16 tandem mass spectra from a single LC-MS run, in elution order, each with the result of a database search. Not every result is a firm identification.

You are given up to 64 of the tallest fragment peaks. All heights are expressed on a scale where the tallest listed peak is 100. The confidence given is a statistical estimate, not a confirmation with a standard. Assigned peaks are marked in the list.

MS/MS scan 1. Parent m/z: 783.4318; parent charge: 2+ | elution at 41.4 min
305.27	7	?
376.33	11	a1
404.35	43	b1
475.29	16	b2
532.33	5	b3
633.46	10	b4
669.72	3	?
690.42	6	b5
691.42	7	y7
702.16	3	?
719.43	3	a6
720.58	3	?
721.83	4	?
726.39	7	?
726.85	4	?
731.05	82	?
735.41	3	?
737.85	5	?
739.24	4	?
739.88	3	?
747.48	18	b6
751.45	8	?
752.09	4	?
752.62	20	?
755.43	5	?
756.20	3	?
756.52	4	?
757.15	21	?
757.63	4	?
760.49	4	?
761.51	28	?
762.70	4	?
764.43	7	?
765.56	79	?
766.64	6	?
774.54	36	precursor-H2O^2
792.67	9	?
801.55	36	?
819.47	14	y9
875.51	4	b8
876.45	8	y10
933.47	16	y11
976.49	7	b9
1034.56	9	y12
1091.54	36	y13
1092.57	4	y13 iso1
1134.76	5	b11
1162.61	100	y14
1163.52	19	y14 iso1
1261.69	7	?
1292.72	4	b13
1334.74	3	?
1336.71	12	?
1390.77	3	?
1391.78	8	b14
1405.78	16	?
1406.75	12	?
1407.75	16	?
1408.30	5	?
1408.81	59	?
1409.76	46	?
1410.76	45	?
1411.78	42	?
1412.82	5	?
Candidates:
  [TMTpro]-VAGTGGGATGTGTVR, 99%
Backbone bonds with an ion: 11 of 14; Specificity: one end was not made by the enzyme; Residues whose order the peaks leave open: G7-A8, G10-T11, G12-T13

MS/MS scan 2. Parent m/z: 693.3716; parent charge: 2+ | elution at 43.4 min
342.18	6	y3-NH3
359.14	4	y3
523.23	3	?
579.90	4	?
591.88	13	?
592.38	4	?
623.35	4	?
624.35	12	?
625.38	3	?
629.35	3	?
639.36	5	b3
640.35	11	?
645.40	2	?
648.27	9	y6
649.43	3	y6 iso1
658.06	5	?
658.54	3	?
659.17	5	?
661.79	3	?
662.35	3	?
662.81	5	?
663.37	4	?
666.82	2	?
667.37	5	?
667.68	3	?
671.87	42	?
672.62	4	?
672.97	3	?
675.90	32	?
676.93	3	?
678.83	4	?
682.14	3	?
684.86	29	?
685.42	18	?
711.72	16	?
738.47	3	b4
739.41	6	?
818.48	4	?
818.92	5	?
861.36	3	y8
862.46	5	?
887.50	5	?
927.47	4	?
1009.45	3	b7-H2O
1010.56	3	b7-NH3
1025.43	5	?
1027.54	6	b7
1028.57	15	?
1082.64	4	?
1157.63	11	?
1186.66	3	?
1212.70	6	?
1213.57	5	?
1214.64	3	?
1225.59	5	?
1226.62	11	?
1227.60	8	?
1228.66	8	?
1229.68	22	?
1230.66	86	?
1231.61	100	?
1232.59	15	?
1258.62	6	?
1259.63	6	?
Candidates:
  [TMTpro]-GYNVSTTPSR, 45%

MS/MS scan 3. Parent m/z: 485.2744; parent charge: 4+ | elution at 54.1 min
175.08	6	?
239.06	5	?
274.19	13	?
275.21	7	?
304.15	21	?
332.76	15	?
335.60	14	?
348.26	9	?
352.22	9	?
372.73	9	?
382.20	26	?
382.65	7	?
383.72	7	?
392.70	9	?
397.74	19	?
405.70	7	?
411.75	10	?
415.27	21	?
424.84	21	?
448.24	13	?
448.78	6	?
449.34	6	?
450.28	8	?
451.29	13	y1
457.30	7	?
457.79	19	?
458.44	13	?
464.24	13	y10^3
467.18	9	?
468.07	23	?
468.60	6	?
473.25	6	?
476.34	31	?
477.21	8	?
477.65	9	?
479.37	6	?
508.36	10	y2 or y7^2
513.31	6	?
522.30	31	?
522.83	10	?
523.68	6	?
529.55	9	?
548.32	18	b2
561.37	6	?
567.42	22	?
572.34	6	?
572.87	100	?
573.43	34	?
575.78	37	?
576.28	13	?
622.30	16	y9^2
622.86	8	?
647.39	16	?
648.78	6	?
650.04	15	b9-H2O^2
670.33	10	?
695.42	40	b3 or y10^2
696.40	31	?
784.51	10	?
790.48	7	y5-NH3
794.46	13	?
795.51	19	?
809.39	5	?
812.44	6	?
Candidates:
  [TMTpro]-ENFQVHADALGK[TMTpro] via the M+1 peak, 30%

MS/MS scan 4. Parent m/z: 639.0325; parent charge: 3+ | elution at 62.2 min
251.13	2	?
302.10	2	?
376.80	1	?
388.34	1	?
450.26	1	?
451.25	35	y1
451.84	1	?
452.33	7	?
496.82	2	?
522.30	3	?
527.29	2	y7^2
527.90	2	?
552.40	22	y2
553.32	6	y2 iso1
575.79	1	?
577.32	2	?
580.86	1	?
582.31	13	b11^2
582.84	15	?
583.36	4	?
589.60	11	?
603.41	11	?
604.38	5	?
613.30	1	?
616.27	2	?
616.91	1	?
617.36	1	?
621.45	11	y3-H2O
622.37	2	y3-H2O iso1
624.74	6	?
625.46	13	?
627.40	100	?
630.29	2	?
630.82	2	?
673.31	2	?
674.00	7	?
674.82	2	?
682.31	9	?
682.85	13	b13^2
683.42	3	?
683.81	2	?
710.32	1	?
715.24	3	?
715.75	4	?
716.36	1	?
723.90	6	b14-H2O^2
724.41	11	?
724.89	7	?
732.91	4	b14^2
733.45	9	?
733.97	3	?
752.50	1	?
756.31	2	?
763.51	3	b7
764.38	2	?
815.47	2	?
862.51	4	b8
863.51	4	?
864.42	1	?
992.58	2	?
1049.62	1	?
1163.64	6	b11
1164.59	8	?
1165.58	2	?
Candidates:
  IHVVTNVVEGDISTK[TMTpro], 99%
Backbone bonds with an ion: 5 of 14; Residues whose order the peaks leave open: I1-V7, E9-D11, I12-S13

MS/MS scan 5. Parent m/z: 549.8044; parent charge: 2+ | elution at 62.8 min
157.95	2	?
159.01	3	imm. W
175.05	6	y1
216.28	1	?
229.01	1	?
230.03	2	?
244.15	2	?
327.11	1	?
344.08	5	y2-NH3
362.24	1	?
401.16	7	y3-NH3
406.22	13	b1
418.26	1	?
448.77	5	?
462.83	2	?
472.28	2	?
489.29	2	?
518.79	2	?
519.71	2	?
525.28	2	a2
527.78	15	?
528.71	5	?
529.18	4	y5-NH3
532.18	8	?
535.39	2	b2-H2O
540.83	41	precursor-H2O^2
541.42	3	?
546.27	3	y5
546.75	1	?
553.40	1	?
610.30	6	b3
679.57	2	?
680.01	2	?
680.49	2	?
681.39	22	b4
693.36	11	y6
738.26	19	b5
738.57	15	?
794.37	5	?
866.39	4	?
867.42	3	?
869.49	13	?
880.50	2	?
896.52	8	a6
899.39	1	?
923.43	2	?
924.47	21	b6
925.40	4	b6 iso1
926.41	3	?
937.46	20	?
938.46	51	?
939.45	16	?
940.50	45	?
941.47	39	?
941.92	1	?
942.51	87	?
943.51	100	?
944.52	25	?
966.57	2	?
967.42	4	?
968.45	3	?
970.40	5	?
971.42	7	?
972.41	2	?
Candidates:
  [TMTpro]-TFGAGWR, 99%
Backbone bonds with an ion: 6 of 6; Specificity: one end was not made by the enzyme; Residues whose order the peaks leave open: none

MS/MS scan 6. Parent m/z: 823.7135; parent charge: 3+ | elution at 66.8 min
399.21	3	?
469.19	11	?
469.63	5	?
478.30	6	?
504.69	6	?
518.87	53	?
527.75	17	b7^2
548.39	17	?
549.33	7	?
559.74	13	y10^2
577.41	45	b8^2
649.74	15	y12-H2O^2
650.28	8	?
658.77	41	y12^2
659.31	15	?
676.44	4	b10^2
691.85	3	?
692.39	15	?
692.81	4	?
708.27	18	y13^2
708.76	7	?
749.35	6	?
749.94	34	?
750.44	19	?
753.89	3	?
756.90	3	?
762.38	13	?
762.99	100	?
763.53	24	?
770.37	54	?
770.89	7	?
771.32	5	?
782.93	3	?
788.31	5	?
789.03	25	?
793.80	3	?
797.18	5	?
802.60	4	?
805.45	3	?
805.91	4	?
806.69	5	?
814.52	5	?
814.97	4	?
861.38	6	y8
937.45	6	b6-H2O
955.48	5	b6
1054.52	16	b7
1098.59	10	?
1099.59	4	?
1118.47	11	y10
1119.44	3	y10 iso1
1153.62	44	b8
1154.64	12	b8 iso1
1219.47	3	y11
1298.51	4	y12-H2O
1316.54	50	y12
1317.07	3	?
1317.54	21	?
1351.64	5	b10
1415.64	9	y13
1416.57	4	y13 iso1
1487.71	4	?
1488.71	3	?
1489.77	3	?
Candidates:
  [TMTpro]-C[Carbamidomethyl]QGFGTVVPTPC[Carbamidomethyl]PEC[Carbamidomethyl]AGDGR, 90%
Backbone bonds with an ion: 6 of 19; Specificity: one end was not made by the enzyme; Residues whose order the peaks leave open: C1-T6, P11-C12, P13-R20

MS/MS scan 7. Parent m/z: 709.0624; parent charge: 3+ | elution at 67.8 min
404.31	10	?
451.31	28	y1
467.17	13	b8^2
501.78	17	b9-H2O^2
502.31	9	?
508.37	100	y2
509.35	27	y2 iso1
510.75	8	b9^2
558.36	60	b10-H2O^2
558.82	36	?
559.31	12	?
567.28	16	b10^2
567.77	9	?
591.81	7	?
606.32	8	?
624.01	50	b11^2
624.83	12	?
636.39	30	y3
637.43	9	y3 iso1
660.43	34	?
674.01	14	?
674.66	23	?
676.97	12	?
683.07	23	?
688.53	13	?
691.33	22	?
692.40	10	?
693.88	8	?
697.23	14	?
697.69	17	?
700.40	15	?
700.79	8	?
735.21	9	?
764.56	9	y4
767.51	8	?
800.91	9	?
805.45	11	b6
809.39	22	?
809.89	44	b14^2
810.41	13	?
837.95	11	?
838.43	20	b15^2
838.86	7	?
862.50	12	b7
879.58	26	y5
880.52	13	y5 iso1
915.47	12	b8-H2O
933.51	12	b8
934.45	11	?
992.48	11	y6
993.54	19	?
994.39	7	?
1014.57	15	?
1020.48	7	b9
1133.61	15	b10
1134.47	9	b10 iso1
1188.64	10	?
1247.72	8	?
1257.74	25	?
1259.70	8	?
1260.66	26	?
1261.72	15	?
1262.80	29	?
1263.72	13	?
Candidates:
  [TMTpro]-N[Deamidated]GGSLAGASIIDQQGK[TMTpro], 90%
Backbone bonds with an ion: 10 of 15; Residues whose order the peaks leave open: N1-A6

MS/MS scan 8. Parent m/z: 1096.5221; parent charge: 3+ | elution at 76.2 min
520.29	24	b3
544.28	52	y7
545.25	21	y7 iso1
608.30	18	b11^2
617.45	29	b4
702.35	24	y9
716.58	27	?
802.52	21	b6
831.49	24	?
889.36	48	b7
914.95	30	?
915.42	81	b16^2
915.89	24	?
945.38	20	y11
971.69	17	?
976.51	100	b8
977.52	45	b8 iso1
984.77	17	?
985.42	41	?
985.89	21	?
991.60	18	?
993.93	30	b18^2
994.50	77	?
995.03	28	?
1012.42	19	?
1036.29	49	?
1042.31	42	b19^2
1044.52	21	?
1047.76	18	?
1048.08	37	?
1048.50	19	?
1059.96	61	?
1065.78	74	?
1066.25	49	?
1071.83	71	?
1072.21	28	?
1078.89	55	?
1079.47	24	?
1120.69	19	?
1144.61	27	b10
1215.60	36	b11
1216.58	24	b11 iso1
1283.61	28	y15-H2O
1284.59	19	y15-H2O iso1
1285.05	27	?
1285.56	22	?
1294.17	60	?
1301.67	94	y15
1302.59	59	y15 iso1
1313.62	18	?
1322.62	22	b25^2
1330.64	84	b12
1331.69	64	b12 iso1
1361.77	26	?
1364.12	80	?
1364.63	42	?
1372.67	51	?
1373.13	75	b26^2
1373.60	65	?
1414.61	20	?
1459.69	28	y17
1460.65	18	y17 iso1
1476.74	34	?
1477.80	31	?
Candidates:
  [TMTpro]-SGAPNASSPAADPWNTGTPATSGWGTPGTAAAG, 90%
Backbone bonds with an ion: 15 of 32; Specificity: one end was not made by the enzyme; Residues whose order the peaks leave open: S1-A3, N5-A6, P9-A10, P13-T16, G17-T18, A20-S22, G23-W24, P27-G33

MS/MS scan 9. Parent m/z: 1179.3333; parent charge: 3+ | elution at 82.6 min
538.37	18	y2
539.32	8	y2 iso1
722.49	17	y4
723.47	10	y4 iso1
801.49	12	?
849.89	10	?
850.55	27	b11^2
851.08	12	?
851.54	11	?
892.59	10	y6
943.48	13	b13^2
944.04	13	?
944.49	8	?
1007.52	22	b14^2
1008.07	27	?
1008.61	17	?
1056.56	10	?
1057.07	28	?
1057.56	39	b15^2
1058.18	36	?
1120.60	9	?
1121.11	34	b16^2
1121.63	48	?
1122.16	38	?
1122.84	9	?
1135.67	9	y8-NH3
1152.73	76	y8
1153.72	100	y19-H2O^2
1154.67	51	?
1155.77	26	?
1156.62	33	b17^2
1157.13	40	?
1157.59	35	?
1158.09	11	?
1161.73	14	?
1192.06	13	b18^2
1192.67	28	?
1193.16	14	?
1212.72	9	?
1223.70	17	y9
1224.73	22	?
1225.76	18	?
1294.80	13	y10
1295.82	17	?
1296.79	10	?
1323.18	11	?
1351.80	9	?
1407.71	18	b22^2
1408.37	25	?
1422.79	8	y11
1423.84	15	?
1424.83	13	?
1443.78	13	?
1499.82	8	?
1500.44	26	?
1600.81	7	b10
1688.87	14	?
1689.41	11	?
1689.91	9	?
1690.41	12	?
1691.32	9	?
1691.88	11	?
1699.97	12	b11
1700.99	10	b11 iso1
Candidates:
  [TMTpro]-TSGGGK[TMTpro]DFQ[Deamidated]LVGEQVQAAPYGIAISK[TMTpro] via the M+1 peak, 65%
  [TMTpro]-TSGGGK[TMTpro]DFQLVGEQVQAAPYGIAISK[TMTpro] via the M+2 peak, 20%
Deamidation and a 13C precursor both add about 1 Da.

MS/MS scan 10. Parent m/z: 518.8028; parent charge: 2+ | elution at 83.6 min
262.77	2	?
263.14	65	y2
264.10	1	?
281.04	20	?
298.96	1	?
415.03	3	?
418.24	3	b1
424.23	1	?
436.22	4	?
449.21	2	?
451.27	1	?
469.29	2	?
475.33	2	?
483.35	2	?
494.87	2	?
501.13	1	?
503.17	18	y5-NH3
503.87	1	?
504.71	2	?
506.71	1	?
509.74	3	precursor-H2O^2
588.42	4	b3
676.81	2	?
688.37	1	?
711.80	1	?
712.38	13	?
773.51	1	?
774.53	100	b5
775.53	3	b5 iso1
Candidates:
  [TMTpro]-LVAGEPF, 85%
Backbone bonds with an ion: 3 of 6; Specificity: one end was not made by the enzyme; Residues whose order the peaks leave open: V2-A3, G4-E5, P6-F7

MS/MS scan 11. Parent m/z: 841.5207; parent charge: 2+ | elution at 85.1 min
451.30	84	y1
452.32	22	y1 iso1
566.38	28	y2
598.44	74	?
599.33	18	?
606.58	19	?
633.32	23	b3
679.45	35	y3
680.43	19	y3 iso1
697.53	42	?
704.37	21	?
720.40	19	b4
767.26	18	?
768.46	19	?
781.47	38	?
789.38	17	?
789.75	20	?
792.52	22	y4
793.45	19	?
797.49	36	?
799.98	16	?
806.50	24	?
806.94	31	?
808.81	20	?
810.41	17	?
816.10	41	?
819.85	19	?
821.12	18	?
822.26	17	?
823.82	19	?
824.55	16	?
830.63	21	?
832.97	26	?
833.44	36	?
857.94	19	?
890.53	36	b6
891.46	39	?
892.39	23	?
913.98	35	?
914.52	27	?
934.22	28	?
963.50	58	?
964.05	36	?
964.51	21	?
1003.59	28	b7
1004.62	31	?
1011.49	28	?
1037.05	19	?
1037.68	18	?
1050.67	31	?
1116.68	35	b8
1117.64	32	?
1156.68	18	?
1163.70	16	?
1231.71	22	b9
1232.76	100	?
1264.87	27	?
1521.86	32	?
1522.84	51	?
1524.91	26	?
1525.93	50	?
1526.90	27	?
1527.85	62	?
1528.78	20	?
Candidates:
  [TMTpro]-NTLSGLILDK[TMTpro], 80%

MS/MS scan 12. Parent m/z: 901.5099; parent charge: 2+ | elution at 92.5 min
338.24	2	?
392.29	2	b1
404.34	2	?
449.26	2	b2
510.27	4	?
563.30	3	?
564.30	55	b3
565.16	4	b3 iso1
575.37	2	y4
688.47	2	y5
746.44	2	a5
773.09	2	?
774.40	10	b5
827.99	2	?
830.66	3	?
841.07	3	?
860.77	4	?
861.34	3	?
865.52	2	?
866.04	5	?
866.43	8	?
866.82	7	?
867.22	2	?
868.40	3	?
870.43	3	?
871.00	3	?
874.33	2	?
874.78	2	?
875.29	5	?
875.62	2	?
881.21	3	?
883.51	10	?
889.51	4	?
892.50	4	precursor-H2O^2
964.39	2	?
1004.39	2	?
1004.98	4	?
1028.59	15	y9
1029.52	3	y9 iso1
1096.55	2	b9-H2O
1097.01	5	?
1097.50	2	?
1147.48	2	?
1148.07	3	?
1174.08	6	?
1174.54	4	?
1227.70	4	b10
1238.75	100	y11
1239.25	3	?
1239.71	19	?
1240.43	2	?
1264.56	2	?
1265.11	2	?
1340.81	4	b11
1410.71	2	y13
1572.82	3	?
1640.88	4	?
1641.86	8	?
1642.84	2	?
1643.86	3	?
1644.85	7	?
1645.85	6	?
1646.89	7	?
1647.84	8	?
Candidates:
  [TMTpro]-SGDPLPGSVLLWTR, 99%
Backbone bonds with an ion: 7 of 13; Specificity: one end was not made by the enzyme; Residues whose order the peaks leave open: P4-L5, P6-V9, W12-R14

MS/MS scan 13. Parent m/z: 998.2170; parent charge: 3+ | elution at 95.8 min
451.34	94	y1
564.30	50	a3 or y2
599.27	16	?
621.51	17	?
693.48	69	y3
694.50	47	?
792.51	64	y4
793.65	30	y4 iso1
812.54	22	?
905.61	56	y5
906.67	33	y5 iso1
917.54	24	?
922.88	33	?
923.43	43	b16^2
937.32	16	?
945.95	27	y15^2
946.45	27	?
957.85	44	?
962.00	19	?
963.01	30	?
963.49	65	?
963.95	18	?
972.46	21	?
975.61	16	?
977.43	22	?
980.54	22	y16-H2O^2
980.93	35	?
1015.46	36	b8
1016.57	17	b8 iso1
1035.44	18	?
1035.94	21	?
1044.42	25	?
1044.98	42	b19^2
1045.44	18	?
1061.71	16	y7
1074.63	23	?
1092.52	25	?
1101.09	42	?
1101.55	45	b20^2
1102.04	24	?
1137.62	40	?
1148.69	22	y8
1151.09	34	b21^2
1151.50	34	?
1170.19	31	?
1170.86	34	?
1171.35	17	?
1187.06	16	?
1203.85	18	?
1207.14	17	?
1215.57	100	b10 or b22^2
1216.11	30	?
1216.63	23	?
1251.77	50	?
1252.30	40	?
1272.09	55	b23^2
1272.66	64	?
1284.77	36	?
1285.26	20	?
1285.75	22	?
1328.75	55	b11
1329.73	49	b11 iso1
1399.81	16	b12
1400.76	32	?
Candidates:
  [TMTpro]-SAEN[Ammonia-loss]GAVVSLIADDNTSGVIVELK[TMTpro], 55%
  [TMTpro]-SAENGAVVSLIADDN[Ammonia-loss]TSGVIVELK[TMTpro], 10%
The fragments leave the site open.

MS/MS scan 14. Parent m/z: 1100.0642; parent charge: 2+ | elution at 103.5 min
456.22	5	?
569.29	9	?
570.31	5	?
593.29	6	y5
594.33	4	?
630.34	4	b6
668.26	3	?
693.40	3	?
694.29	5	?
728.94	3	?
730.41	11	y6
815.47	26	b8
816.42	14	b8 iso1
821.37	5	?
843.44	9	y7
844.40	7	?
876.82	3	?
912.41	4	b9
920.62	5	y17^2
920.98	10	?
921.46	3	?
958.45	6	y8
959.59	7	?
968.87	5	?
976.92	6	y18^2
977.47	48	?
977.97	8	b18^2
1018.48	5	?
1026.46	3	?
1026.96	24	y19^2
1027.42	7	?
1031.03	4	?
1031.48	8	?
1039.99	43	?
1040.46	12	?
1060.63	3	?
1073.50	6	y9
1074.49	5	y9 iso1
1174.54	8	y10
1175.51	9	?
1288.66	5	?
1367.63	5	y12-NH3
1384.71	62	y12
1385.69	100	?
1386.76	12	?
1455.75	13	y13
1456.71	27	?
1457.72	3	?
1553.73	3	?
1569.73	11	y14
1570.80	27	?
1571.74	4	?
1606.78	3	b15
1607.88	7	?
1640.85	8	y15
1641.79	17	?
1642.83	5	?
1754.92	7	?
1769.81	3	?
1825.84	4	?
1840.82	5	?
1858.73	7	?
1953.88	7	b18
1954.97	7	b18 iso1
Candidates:
  FVIAQANAPLTDDLHFAEAR, 99%
Backbone bonds with an ion: 15 of 19; Residues whose order the peaks leave open: A4-Q5, F16-E18, A19-R20

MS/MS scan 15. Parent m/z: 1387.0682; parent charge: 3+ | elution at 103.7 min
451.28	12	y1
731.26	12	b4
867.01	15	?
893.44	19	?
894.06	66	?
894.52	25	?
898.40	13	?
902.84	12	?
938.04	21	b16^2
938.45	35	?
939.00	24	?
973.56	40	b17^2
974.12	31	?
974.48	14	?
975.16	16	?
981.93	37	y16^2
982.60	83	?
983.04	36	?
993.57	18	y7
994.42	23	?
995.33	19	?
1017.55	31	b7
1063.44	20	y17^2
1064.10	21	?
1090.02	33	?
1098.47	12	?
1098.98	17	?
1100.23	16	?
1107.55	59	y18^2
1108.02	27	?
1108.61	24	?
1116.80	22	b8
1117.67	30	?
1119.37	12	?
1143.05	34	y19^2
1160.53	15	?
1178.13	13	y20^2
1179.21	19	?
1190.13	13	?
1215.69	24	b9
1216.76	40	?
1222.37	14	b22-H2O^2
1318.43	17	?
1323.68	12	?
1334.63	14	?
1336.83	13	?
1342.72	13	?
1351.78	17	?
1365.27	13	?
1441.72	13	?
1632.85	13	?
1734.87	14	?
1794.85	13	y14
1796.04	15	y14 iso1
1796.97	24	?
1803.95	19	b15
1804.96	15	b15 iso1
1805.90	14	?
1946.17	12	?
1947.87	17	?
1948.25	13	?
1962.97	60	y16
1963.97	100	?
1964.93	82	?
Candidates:
  [TMTpro]-VVDITGQVVTEDATAAASYPAPVITDIYGEAVDAK[TMTpro] via the M+1 peak, 60%

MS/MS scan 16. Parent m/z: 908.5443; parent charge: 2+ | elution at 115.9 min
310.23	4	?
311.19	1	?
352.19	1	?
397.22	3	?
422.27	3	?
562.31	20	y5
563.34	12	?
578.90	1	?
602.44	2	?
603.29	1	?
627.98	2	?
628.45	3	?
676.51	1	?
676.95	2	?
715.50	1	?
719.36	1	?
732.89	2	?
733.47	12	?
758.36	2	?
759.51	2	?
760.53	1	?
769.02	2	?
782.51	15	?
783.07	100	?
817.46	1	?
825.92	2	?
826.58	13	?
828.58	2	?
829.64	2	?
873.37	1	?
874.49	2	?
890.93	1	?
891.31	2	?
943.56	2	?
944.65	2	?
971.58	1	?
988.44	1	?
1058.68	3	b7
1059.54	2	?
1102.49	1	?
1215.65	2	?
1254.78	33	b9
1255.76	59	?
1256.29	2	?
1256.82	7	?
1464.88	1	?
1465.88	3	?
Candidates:
  [TMTpro]-LAILLDDPVPLVSF, 99%
Backbone bonds with an ion: 2 of 13; Specificity: one end was not made by the enzyme; Residues whose order the peaks leave open: L1-D7, P8-V9, P10-F14

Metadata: Derived from Streptomyces formicae. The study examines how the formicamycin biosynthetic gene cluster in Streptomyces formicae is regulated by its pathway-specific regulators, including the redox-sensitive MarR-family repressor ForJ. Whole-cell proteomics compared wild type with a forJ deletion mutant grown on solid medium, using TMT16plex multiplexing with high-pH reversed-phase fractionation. Sample conditions: material: whole-cell biomass; medium: SFM agar; time: 5 days growth. Enzymatic digestion was performed using trypsin. Acquisition details: instrument Orbitrap Eclipse, fragmentation CID. Fragments were measured at unit resolution, so match them within 0.5 m/z.